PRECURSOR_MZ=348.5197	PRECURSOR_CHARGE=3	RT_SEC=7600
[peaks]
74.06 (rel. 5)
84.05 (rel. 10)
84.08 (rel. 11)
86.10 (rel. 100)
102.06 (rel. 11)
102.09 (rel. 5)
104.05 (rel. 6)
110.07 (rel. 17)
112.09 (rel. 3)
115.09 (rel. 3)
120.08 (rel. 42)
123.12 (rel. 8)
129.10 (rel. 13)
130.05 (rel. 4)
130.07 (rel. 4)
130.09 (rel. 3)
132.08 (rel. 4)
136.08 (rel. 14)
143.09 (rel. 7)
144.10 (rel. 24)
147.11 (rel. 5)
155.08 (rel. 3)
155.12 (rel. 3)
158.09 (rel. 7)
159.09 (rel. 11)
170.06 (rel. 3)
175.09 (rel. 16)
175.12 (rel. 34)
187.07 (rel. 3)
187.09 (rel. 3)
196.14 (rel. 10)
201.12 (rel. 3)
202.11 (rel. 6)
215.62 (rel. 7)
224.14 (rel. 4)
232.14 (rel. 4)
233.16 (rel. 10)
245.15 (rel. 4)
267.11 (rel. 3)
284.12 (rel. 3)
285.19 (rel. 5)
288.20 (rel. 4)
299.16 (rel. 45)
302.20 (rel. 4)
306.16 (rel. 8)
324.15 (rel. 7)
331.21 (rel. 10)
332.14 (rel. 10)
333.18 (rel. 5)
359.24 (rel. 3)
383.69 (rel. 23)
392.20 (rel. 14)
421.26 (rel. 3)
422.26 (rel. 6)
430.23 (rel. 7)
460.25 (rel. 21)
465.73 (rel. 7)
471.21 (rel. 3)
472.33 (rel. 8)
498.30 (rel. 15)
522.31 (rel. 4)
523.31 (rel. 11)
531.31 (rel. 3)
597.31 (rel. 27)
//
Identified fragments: imm L/I = 86.10, y5 2+ = 299.16, imm F = 120.08, y1 = 175.12, y5 = 597.31, y6-NH3 2+ = 383.69, y4 = 460.25, imm H = 110.07, y6 2+ = 392.20, imm E = 102.06, imm W = 159.09, imm E-H2O = 84.05, y3 = 331.21, a2 = 233.16, y1-NH3 = 158.09, internal WH = 324.15, y7 2+ = 465.73, y2 = 232.14, internal HE = 267.11, imm R-NH3 = 112.09, internal FWH = 471.21
Interpretation: LFWHEVGR
Match confidence: 99%
PTMs: none
Backbone bonds with an ion: 7 of 7
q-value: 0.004
Neutral mass: 1042.537 Da
Order not fixed by the main ion series: none

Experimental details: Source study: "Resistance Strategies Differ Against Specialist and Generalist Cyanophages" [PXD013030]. The sample: organism: Synechococcus; treatment: cyanophage infection. Enzyme used for proteolysis: trypsin. Spectra were recorded on Q Exactive using HCD fragmentation.